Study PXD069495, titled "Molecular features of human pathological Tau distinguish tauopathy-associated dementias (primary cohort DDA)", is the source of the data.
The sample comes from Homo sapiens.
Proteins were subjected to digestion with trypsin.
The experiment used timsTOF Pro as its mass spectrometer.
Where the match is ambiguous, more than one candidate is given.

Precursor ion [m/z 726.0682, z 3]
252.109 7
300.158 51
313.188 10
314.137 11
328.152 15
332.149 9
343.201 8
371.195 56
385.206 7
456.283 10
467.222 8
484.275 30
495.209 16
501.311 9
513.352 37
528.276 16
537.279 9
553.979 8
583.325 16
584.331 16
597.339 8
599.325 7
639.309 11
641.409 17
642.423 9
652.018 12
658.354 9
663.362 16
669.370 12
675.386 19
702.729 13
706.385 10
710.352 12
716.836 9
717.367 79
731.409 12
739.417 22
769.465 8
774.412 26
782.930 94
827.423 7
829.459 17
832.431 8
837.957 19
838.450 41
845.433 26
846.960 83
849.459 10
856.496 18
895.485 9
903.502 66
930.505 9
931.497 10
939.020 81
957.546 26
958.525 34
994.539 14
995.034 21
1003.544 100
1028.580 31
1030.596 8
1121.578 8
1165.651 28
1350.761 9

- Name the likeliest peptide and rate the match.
  AVEALQSQALHATSQQPLRK
Confidence: 0.99

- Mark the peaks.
  300.16 b3, 313.19 int(ALQ), 371.20 b4, 456.28 a5, 484.28 b5, 513.35 y4, 583.33 y10++, 641.41 y5, 675.39 y12++, 739.42 y13++, 769.47 y6, 774.41 y14-NH3++, 782.93 y14++, 827.42 b8, 832.43 b16++, 837.96 y15-H2O++, 838.45 y15-NH3++, 846.96 y15++, 856.50 y7, 903.50 y16++, 930.51 y17-NH3++, 939.02 y17++, 957.55 y8, 995.03 y18-NH3++, 1003.54 y18++, 1028.58 y9, 1165.65 y10

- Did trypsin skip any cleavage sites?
  1 missed: after R19.